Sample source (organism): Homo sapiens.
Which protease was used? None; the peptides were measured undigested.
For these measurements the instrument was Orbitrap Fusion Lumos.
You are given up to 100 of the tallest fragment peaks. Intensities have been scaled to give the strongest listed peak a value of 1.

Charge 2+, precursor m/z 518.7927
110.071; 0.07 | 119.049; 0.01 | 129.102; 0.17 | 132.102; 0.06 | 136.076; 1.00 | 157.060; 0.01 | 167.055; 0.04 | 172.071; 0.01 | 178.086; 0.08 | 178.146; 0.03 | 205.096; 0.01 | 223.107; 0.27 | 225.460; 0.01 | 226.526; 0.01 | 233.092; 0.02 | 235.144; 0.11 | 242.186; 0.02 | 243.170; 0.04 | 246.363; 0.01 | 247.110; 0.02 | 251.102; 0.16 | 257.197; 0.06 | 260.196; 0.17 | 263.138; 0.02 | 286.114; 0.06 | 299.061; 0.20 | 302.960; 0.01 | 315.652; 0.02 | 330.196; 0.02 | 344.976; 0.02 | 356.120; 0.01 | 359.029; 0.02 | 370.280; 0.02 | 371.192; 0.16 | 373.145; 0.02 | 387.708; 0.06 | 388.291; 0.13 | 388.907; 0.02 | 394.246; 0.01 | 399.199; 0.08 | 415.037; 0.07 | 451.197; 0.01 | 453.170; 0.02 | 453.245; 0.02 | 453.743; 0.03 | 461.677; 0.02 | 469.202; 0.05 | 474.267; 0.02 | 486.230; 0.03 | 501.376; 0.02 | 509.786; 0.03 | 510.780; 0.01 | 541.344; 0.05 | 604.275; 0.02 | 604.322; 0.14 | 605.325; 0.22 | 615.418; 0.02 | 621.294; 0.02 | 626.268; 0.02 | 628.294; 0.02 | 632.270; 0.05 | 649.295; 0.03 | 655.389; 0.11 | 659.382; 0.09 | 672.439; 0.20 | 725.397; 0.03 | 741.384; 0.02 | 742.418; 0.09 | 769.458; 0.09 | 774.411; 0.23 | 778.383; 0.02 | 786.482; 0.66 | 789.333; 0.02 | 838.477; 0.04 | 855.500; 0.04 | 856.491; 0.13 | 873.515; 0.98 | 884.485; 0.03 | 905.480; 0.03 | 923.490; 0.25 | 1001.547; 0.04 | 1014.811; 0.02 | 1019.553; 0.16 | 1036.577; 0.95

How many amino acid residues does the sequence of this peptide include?
Its length is 9 residues.

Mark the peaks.
132.10,y1
260.20,y2
388.29,y3
501.38,y4
615.42,y5
672.44,y6
786.48,y7
873.52,y8
251.10,b2
649.30,b6
905.48,b8
453.25,b8²⁺
242.19,y2-H2O
243.17,y2-NH3
370.28,y3-H2O
769.46,y7-NH3
855.50,y8-H2O
856.49,y8-NH3
233.09,b2-H2O
632.27,b6-NH3
223.11,a2
621.29,a6
509.79,precursor-H2O²⁺
1036.58,precursor
172.07,int(NG)
257.20,int(KK)
286.11,int(NGN)
373.15,int(SNGN)
399.20,int(NGNI)
136.08,imm(Y)

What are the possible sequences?
YSNGNIKKL
ID confidence: 0.99

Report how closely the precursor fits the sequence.
Calculated m/z: 518.7929; error: -0.4 ppm.